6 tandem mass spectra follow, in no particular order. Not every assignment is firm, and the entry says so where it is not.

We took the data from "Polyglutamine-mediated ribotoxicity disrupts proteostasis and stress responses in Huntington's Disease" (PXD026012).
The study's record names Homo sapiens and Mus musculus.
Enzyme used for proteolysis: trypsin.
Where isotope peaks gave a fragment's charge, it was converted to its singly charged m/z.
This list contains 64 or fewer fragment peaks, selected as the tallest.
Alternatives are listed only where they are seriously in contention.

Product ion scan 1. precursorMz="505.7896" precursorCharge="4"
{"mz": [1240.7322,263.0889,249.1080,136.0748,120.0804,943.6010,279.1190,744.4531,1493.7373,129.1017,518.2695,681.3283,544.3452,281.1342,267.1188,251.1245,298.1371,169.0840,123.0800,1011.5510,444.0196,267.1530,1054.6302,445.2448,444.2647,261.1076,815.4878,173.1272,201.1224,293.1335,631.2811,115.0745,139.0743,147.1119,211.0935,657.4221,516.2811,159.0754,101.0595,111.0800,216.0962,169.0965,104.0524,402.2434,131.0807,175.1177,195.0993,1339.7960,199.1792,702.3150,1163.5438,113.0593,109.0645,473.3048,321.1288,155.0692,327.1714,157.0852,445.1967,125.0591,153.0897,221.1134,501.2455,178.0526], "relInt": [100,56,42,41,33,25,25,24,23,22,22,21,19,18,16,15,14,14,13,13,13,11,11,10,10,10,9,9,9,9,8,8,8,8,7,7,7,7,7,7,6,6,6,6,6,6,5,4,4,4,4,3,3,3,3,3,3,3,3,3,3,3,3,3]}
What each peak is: {"1240.7322": "y11", "136.0748": "imm Y", "120.0804": "b3-H2O++", "943.6010": "y8", "518.2695": "b5", "681.3283": "b6", "251.1245": "b5-NH3++", "298.1371": "int. PAE", "1054.6302": "y9-H2O", "175.1177": "y1", "1339.7960": "y12", "501.2455": "b5-NH3"}
Peptide call: KAGNFYVPAEPKLAFVIR
Assignment confidence: probable, 90%

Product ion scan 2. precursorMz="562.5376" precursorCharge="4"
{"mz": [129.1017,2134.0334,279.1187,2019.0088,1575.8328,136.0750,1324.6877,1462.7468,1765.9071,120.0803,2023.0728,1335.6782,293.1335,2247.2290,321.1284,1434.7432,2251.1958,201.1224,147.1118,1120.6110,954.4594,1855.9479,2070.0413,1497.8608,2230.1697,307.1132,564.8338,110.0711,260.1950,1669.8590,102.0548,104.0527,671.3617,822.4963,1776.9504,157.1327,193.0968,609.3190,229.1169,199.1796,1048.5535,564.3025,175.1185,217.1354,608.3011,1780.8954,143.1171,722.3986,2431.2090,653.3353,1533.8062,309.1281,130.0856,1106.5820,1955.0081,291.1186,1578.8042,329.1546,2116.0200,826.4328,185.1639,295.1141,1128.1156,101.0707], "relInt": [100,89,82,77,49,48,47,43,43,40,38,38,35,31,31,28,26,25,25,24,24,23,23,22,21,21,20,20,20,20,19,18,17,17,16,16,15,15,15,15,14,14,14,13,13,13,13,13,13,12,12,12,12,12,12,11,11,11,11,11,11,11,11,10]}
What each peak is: {"2134.0334": "y19", "2019.0088": "y18", "136.0750": "imm Y", "120.0803": "imm F", "1335.6782": "y12", "1434.7432": "y13", "201.1224": "a2", "1855.9479": "y17", "2070.0413": "y19-CH4SO", "110.0711": "imm H", "104.0527": "imm M", "229.1169": "b2", "175.1185": "y1", "1533.8062": "y14", "1955.0081": "y18-CH4SO", "2116.0200": "y19-H2O", "101.0707": "imm Q"}
Peptide call: LDYGQHVVAGTPGRVFDM(+15.99)IR
Assignment confidence: probable, 90%

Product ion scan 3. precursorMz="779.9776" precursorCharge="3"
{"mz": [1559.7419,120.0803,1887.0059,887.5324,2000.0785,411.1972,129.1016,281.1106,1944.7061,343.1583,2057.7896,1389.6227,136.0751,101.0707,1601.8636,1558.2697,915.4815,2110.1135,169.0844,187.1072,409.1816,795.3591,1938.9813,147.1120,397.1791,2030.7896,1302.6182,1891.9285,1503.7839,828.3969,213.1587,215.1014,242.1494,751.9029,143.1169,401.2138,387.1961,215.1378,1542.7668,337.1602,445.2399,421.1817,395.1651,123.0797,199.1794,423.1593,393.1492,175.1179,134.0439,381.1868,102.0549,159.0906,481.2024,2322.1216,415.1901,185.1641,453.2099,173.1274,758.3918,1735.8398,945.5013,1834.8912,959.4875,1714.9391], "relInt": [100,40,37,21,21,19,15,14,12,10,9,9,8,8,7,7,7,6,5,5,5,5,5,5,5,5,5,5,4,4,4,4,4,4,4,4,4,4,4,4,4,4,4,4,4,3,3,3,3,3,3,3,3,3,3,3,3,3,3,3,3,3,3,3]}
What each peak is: {"120.0803": "imm F", "281.1106": "y2", "1944.7061": "b17", "2057.7896": "b18", "134.0439": "y1", "102.0549": "imm E", "415.1901": "b7-NH3++"}
Peptide call: DEKKEESEESDDDM(+15.99)GFGLFD
Assignment confidence: uncertain, 60%
Also possible: none of these (uncertain, 40%)

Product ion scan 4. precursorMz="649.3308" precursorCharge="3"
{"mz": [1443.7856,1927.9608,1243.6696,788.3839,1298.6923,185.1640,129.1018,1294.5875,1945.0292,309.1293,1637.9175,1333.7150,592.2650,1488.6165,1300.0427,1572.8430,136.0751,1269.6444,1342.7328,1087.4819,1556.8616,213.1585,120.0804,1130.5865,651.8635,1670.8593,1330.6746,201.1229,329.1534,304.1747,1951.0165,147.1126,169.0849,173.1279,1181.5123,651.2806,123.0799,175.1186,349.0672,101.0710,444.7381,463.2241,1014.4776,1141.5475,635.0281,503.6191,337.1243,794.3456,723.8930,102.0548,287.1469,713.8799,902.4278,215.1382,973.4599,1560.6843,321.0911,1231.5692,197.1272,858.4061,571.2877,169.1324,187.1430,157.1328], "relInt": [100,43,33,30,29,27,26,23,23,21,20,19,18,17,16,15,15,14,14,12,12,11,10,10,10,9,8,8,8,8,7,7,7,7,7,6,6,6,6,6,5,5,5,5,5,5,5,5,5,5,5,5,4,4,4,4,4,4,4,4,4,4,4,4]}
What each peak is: {"788.3839": "y8", "592.2650": "y6", "1670.8593": "y17", "175.1186": "y1", "101.0710": "a1", "463.2241": "y5", "1141.5475": "b11-NH3", "102.0548": "imm E", "902.4278": "y9", "973.4599": "y10", "571.2877": "b11-NH3++"}
Peptide call: QM(+15.99)SGAQIKIANPVEGSSGR
Assignment confidence: probable, 90%

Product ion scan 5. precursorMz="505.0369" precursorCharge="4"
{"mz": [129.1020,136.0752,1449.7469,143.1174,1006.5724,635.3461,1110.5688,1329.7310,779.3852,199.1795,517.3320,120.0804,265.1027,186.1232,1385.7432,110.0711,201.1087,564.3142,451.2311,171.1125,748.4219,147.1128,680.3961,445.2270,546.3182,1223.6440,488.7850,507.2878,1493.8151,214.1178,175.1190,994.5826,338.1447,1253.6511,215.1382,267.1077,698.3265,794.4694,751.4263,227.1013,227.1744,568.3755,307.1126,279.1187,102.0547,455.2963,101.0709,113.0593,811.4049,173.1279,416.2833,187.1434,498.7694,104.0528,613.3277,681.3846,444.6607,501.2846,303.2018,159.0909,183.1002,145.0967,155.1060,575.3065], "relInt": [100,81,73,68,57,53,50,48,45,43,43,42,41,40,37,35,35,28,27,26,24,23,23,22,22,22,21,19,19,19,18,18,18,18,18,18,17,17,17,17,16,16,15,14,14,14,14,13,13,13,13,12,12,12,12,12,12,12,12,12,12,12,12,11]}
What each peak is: {"1449.7469": "y13", "143.1174": "a2", "1110.5688": "y10", "120.0804": "imm F", "1385.7432": "y13-CH4SO", "171.1125": "b2", "1223.6440": "y11", "175.1190": "y1", "698.3265": "y6", "794.4694": "b8", "568.3755": "b6", "102.0547": "imm E", "455.2963": "b5", "811.4049": "y7", "498.7694": "y9++", "104.0528": "imm M"}
Peptide call: AVGKVIPELNGKLTGM(+15.99)AFR
Assignment confidence: secure, 99%

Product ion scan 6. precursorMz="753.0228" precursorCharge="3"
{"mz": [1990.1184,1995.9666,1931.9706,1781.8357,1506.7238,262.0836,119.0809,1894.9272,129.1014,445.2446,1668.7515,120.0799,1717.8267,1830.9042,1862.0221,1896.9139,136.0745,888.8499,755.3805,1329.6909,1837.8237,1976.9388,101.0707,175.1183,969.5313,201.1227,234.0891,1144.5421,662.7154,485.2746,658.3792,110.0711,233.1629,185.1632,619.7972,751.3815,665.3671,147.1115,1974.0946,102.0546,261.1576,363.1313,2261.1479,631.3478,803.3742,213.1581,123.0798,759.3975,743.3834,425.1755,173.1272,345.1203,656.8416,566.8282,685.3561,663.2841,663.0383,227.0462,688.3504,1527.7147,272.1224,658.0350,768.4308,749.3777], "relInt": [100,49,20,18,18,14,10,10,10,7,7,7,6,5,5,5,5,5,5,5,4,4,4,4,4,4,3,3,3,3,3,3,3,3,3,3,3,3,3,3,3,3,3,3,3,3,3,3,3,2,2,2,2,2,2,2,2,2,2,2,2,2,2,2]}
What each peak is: {"1995.9666": "y17", "1931.9706": "y17-CH4SO", "1781.8357": "y15", "262.0836": "b2", "1894.9272": "y16", "1668.7515": "y14", "120.0799": "imm F", "101.0707": "imm Q", "175.1183": "y1", "234.0891": "a2", "102.0546": "imm E", "363.1313": "b3", "345.1203": "b3-H2O", "663.2841": "y5"}
Peptide call: TC(+57.02)TIILRGGAEQFM(+15.99)EETER
Assignment confidence: probable, 90%